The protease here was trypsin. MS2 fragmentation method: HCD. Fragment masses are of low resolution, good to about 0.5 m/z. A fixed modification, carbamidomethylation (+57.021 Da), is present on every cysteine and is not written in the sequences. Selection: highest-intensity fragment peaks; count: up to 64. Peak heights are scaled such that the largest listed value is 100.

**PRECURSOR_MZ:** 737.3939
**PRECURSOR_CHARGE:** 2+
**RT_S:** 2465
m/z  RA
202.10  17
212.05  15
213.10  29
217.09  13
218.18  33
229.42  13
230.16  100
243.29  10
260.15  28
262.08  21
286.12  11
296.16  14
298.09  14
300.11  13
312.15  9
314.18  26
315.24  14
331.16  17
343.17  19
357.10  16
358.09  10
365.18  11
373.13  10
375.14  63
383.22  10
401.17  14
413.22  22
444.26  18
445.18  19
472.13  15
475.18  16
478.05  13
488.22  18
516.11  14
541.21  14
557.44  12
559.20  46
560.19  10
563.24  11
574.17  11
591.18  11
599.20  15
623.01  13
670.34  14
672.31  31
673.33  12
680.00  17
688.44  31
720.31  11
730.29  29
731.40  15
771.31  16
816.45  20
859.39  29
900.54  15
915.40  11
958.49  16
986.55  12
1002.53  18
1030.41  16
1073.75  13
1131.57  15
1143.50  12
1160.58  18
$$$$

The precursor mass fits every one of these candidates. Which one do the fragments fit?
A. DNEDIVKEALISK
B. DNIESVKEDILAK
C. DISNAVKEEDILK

DNIESVKEDILAK (B). b and y ions matched in the spectrum: 6 for A, 17 for B and 8 for C.

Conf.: 0.99
Annotated peaks: 202.10 is a2, 212.05 is b2-18, 213.10 is b2-17, 218.18 is y2, 230.16 is b2, 314.18 is y3-17, 331.16 is y3, 343.17 is b3, 444.26 is y4, 472.13 is b4, 541.21 is b5-18, 559.20 is b5, 560.19 is b5 iso1, 623.01 is y11^2, 670.34 is y6-18, 680.00 is y12^2, 688.44 is y6, 816.45 is y7, 915.40 is b8, 1002.53 is y9, 1030.41 is b9, 1131.57 is y10, 1143.50 is b10